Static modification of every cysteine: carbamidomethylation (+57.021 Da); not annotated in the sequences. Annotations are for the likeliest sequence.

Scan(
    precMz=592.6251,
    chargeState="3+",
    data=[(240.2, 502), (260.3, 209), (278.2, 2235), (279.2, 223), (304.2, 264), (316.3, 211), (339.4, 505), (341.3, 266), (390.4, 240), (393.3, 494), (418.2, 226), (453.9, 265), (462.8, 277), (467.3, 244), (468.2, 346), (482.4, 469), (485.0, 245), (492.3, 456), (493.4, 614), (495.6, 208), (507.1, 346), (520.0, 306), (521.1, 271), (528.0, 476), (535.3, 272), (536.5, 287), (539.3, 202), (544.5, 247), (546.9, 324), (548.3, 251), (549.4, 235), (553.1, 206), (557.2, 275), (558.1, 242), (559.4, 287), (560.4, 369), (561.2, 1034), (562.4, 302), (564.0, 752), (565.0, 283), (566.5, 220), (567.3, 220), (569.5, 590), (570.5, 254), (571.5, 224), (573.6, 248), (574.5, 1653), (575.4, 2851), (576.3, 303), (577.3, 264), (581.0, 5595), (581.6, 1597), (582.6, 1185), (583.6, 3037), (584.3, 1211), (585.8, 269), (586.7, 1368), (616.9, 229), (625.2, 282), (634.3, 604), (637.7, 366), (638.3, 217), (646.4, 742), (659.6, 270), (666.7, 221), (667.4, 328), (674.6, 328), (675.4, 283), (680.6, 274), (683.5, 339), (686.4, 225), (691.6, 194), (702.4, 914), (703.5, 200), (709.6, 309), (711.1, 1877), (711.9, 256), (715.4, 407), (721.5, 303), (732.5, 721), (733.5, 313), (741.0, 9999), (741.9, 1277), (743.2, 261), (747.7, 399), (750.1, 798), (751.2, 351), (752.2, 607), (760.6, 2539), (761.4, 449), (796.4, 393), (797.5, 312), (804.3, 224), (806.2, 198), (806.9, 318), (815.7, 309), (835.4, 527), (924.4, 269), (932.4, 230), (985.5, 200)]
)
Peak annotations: 278.2 (y2 +MK), 393.3 (y3 +D), 492.3 (y4 +V), 835.4 (y7 +NQT), 711.1 (y12(2+)), 760.6 (y13(2+) +V), 575.4 (y5-H2O), 583.6 (b10-H2O(2+)), 741.0 (b13-H2O(2+)), 586.7 (precursor-H2O(3+))
Rank 1: QQVEKAEQNQTVDMK
Confidence in the match: high, 99%
Mods: none | Formula: C72H122N22O28S | Error: +0.8 ppm | Observed mass: 1774.853 Da | Residues the ladder does not order: E4-Q8, N9-T11, M14-K15

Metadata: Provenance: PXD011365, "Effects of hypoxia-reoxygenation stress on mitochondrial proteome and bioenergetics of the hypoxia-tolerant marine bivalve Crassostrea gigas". Sample origin: Magallana gigas. Sample details: material: gill mitochondria; extract: phosphoprotein-enriched mitochondrial proteins. Enzyme used for proteolysis: trypsin. Low-resolution MS/MS; allow 0.5 m/z on fragment masses.